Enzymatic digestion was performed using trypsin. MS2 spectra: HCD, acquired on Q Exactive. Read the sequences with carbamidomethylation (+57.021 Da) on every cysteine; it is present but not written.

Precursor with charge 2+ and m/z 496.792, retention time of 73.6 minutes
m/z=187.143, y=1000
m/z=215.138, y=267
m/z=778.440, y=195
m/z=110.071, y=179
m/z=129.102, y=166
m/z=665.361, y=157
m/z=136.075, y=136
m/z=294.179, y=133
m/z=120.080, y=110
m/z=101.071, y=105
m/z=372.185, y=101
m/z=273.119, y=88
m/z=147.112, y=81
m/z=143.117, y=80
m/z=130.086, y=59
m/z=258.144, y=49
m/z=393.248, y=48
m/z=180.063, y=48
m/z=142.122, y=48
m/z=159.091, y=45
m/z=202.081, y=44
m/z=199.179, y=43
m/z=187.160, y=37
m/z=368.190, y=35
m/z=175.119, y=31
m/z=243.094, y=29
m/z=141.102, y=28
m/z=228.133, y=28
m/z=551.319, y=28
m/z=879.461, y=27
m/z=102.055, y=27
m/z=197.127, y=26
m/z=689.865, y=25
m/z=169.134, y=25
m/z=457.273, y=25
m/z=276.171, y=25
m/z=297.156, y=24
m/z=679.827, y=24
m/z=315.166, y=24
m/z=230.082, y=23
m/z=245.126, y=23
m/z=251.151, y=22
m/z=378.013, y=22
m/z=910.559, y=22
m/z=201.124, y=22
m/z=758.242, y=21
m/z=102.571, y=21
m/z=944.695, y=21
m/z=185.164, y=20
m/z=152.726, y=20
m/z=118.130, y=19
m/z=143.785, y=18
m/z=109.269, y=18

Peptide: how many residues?
9 residues.

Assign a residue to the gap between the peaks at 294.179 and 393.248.
The difference is 99.069, which corresponds to valine (V), residue mass 99.068.

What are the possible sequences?
TLINSAVFK (almost certain)

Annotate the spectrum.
{"a2": 187.143, "b2": 215.138, "y7": 778.440, "y1-H2O": 129.102, "y6": 665.361, "y2": 294.179, "imm. F": 120.080, "int. NSAV": 372.185, "int. NSA": 273.119, "y1": 147.112, "y1-NH3": 130.086, "int. SAV": 258.144, "y3": 393.248, "int. NS": 202.081, "int. IN": 228.133, "y5": 551.319, "b2-H2O": 197.127, "y2-H2O": 276.171, "int. INS-H2O": 297.156, "int. INS": 315.166}

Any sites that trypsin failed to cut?
None.